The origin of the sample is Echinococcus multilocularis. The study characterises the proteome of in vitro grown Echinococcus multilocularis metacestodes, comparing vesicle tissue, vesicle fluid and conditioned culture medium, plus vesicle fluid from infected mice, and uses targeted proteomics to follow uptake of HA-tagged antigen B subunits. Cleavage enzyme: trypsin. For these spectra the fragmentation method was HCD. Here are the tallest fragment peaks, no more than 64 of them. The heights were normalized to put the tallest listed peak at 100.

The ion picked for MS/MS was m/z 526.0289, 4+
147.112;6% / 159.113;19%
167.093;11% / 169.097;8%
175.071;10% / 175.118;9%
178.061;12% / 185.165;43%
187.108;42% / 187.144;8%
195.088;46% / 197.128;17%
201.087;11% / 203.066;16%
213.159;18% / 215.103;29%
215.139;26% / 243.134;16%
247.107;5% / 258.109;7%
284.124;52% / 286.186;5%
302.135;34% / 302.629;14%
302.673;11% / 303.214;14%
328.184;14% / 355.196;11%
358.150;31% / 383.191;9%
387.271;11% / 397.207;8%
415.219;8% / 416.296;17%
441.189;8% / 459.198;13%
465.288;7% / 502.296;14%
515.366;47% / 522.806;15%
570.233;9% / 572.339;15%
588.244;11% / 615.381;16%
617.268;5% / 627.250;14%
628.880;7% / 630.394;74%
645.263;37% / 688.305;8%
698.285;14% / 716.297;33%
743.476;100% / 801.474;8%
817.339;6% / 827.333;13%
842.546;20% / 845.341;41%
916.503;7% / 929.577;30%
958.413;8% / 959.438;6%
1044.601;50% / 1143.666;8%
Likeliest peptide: GHYTEGAELVDSVLDVIRK
Certainty: high, 85%
Alternative assignments: GHYTEGAELVDSVLDIVRK [very low, 10%]
The evidence is split between these peptides.
Mods: none
Mass error: +0.6 ppm
Intensity explained: 86%
Backbone bonds with an ion: 17 of 18
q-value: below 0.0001
Protein match: Tubulin beta-2 chain (TUB-2, Q9NFZ6)
Stretches of unproven order: G1-H2
Peak labels for the first candidate: 147.11 y1, 159.11 int(SV-CO), 167.09 a2, 169.10 int(SV-H2O), 175.07 int(DS-CO), 185.17 int(LV-CO), 187.11 int(SV), 195.09 b2, 201.09 int(AE), 203.07 int(DS), 213.16 int(LV), 215.10 int(VD), 215.14 int(EL-CO), 243.13 int(EL), 258.11 int(EGA), 284.12 int(VDS-H2O), 286.19 y2-NH3, 302.14 int(VDS), 303.21 y2, 328.18 int(LVD), 358.15 b3, 415.22 int(LVDS), 416.30 y3, 441.19 b4-H2O, 459.20 b4, 465.29 y8²⁺, 515.37 y4, 522.81 y9²⁺, 570.23 b5-H2O, 572.34 y10²⁺, 588.24 b5, 617.27 a6, 627.25 b6-H2O, 628.88 y11²⁺, 630.39 y5, 645.26 b6, 688.31 a7, 698.29 b7-H2O, 716.30 b7, 743.48 y6, 827.33 b8-H2O, 842.55 y7, 845.34 b8, 929.58 y8, 958.41 b9, 1044.60 y9, 1143.67 y10